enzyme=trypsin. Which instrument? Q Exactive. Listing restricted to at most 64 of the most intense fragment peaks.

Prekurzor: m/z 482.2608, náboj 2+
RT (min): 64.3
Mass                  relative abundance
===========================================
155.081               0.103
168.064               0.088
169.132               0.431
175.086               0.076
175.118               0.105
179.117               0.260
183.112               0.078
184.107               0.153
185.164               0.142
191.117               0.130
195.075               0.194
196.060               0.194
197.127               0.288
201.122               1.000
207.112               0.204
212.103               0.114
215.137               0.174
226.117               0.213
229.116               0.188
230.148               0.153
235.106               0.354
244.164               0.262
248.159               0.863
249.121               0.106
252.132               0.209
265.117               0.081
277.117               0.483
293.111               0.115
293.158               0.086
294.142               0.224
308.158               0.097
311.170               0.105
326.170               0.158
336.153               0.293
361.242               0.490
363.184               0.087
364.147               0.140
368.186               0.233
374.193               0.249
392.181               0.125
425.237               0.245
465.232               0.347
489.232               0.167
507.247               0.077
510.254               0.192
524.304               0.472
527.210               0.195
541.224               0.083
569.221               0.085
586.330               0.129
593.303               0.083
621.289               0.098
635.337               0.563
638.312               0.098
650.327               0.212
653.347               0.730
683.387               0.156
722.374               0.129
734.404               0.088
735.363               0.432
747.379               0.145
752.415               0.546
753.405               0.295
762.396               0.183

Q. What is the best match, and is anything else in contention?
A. NPVEYLTK
Reliability: very strong, 99%

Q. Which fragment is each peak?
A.
ion	m/z
a2	184.107
b2-17	195.075
b2	212.103
y2-18	230.148
y2	248.159
b3-18	293.158
b3-17	294.142
int. PVE-18	308.158
b3	311.170
int. PVE	326.170
y3	361.242
int. VEY	392.181
y7^2+	425.237
int. PVEY	489.232
y4	524.304
y5-18	635.337
y5	653.347
y6-18	734.404
y6	752.415

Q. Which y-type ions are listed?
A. y2, y3, y4, y5, y6 and y7.

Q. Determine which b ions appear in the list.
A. b2 and b3.